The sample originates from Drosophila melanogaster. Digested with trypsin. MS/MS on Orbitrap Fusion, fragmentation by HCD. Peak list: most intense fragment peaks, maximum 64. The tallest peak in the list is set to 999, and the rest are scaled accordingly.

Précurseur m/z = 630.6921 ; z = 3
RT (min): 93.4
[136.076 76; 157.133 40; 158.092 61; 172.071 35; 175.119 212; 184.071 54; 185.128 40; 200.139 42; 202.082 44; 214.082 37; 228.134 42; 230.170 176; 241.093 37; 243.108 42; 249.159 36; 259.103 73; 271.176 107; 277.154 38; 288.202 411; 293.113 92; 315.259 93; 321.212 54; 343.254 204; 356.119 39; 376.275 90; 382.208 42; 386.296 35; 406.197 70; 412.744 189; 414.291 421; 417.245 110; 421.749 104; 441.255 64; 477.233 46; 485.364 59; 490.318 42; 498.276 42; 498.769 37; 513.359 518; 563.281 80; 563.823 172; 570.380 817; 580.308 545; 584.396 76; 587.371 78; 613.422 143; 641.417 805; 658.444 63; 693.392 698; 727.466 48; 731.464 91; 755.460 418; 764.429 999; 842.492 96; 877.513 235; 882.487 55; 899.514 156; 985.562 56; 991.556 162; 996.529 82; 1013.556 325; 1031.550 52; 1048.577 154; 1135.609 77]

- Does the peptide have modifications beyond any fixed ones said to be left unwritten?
  Yes, modified as follows: a TMT 6/10/11-plex tag on the N-terminus.

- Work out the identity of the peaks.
  175.119 y1
288.202 y2
417.245 y3
580.308 y4
693.392 y5
764.429 y6
877.513 y7
991.556 y8
1048.577 y9
1135.609 y10
343.254 b1
414.291 b2
513.359 b3
570.380 b4
641.417 b5
755.460 b6
842.492 b7
899.514 b8
1013.556 b9
158.092 y1-NH3
271.176 y2-NH3
563.281 y4-NH3
1031.550 y9-NH3
882.487 b8-NH3
996.529 b9-NH3
315.259 a1
386.296 a2
485.364 a3
613.422 a5
727.466 a6
985.562 a9
157.133 LA-CO internal
172.071 GN internal
184.071 NS-H2O internal
185.128 LA internal
200.139 NL-CO internal
202.082 NS internal
228.134 NL internal
241.093 NSG-H2O internal
243.108 GAN internal
249.159 IY-CO internal
259.103 NSG internal
277.154 IY internal
293.113 YE internal
406.197 IYE internal
477.233 AIYE internal
136.076 imm. Y
230.170 intact tag

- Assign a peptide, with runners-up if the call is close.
  [TMT6plex]-IAVGANSGNLAIYELR
ID confidence: firm